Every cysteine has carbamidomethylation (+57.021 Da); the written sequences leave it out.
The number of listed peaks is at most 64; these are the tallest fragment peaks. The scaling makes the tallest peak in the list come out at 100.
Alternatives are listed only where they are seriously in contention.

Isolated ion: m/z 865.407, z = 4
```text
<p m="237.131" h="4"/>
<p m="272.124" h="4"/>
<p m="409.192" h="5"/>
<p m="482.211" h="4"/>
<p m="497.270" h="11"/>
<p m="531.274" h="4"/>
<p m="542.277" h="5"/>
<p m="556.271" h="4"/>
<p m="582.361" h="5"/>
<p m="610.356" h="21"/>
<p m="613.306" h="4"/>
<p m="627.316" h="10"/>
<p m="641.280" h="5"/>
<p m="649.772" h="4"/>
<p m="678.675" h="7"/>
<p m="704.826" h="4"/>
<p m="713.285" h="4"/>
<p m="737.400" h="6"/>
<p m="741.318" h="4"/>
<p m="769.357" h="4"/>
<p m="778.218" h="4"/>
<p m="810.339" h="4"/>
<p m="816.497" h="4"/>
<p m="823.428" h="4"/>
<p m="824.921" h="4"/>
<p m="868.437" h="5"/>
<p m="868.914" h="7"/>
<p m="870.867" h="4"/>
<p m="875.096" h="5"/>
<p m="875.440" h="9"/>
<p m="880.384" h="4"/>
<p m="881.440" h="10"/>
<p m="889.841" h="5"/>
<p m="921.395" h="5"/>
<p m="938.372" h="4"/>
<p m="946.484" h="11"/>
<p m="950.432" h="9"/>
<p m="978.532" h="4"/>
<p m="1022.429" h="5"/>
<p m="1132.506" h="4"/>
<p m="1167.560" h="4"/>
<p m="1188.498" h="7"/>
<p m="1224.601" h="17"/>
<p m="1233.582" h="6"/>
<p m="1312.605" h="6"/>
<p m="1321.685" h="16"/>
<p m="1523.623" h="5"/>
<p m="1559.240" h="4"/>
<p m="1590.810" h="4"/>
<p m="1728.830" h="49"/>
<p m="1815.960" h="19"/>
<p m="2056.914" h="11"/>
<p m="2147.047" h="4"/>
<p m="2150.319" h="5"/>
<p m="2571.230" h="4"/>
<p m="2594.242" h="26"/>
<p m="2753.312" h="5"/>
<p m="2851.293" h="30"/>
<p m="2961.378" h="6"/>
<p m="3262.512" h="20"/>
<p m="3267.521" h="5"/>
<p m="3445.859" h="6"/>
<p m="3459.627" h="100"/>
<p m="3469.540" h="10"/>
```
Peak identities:
b6 610.356
y29 3262.512
y16 1815.960
y8 946.484
b5 497.270
y5 627.316
y25(3+) 950.432
b27 2961.378
a6 582.361
y9(2+) 542.277
b30-NH3 3267.521
b16(2+) 870.867
y14 1590.810
VGD internal 272.124
y21(2+) 1167.560
Rank 1: [+26.0157]-AVGDKLPECEADDGCPKPPEIAHGYVEHSVR
Estimated confidence: 35%
Other candidates: something unlisted (65%)

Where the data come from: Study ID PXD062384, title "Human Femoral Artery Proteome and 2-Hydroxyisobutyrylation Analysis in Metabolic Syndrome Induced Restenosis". This sample is of Homo sapiens origin. Digestion enzyme: trypsin. MS instrument: timsTOF Pro. These are deconvoluted peaks, so an ion of higher charge, the precursor included, can appear at its 1+ m/z.